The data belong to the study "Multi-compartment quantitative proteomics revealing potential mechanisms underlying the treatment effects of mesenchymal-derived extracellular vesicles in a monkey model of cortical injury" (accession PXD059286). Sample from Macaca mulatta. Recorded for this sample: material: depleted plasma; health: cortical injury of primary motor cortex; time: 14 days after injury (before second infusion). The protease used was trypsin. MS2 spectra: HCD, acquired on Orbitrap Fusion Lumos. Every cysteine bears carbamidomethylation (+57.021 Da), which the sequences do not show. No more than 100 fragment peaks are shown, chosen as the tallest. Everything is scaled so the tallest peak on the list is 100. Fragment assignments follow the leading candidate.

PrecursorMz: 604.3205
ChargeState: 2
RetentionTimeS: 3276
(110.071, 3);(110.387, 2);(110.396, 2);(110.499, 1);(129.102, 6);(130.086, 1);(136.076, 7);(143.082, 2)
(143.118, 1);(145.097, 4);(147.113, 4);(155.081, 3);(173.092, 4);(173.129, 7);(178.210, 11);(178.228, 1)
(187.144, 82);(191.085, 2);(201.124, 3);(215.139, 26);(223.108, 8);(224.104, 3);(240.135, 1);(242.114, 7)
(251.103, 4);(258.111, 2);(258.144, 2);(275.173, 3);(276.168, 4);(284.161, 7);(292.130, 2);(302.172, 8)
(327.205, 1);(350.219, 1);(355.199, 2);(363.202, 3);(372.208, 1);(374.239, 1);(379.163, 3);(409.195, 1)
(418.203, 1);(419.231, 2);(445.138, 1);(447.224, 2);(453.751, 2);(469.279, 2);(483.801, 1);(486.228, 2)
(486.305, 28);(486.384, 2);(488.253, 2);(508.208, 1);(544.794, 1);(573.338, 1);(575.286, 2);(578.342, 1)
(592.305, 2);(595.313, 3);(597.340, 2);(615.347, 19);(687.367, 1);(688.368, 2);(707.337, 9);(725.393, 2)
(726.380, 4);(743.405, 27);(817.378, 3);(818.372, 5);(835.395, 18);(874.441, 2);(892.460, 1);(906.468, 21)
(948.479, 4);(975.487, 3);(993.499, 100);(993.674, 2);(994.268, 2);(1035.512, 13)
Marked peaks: 136.076 = imm(Y); 173.129 = internal LS-CO; 187.144 = a2; 201.124 = internal LS; 215.139 = b2; 223.108 = internal SY-CO; 251.103 = internal SY; 258.111 = internal QE; 276.168 = y2; 284.161 = b3-H2O; 292.130 = internal YQ; 302.172 = b3; 363.202 = y6-H2O++; 372.208 = y6++; 379.163 = internal SYQ; 447.224 = b4-H2O; 469.279 = y4-NH3; 486.305 = y4; 488.253 = y8-H2O++; 508.208 = internal SYQE; 544.794 = b9++; 575.286 = b5-H2O; 595.313 = parent-H2O++; 597.340 = y5-H2O; 615.347 = y5; 725.393 = y6-H2O; 726.380 = y6-NH3; 743.405 = y6; 906.468 = y7; 975.487 = y8-H2O; 993.499 = y8
Suggested sequence: TLSYQEPLRT
Conf.: 99%
Alternatives: none
Mods: none; Molecular formula: C53H86N14O18; Monoisotopic mass: 1206.6245 Da; Precursor error: +1.7 ppm; Backbone bonds with an ion: 7 of 9; Taxon: Macaca mulatta; Neutral mass: 1206.626 Da